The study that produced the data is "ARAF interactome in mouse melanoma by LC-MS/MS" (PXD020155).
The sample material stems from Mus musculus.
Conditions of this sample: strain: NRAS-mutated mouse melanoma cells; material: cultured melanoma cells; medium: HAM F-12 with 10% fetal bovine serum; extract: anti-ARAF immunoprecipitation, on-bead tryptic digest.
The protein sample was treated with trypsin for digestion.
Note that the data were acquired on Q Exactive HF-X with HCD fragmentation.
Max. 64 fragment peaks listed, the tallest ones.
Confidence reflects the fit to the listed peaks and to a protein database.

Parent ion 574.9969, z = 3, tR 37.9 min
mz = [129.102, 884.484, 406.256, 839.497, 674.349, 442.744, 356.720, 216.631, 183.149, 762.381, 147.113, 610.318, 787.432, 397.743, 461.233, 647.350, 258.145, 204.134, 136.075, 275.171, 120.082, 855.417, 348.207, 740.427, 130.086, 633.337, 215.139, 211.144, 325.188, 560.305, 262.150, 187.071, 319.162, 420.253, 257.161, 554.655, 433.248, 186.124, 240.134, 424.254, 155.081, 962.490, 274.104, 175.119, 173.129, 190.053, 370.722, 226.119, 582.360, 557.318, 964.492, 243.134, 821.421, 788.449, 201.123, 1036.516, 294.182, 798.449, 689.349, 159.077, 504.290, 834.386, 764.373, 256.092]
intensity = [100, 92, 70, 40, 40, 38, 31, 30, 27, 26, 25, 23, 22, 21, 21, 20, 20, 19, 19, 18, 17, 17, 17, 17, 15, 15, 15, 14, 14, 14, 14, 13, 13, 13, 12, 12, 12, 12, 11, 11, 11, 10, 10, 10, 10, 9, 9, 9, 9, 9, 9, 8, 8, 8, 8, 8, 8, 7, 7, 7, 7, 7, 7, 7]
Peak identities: y1-H2O at 129.102, y1-NH3 at 130.086, y1 at 147.113, b2-H2O at 240.134, y2-H2O at 257.161, b2 at 258.145, y2 at 275.171, internal PLN at 325.188, b7++ at 370.722, b8++ at 420.253, internal VPLN at 424.254, y8++ at 442.744, y4 at 461.233, y5 at 560.305, b6-NH3 at 610.318, y6 at 674.349, b7 at 740.427, y7 at 787.432, b8 at 839.497, y8 at 884.484
Candidate sequences:
- KESKGPIVPLNVADQK | 0.99
Mods: none | Precursor mass error: +0.7 ppm | Backbone bonds with an ion: 9 of 15 | Observed mass: 1721.969 Da | Order not fixed by the main ion series: K1-E2, S3-I7, A13-D14